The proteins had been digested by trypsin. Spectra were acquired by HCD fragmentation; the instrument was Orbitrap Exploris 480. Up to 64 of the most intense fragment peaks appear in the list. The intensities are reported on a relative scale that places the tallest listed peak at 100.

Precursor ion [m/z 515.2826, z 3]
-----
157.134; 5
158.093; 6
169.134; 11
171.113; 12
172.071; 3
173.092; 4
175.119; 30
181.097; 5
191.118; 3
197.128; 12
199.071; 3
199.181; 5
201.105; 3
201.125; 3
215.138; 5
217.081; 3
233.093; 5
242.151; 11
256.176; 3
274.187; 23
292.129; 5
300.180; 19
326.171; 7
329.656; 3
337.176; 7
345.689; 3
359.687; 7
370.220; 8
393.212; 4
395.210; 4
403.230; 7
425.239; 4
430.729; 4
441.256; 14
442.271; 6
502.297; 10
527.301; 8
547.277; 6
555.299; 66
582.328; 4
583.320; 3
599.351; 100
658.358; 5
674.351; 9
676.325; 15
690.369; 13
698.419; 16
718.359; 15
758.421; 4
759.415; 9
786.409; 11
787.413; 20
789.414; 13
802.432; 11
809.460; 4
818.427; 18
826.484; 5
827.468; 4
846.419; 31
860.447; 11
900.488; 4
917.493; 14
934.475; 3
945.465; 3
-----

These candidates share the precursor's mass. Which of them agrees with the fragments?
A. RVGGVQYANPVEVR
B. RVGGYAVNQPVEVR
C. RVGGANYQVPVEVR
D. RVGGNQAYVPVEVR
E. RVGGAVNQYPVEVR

C

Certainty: 99%
Peak identities: y1 = 175.119; y2 = 274.187; y3 = 403.230; y4 = 502.297; y5 = 599.351; y5 2+ = 300.180; y6 = 698.419; y7 = 826.484; b2 = 256.176; b4 = 370.220; b5 = 441.256; b6 = 555.299; b7 = 718.359; b7 2+ = 359.687; b8 = 846.419; y1-NH3 = 158.093; y5-NH3 = 582.328; a6 = 527.301; a7 = 690.369; a8 = 818.427; VP-CO internal = 169.134; VP internal = 197.128; YQ internal = 292.129; PVE internal = 326.171; VPVE internal = 425.239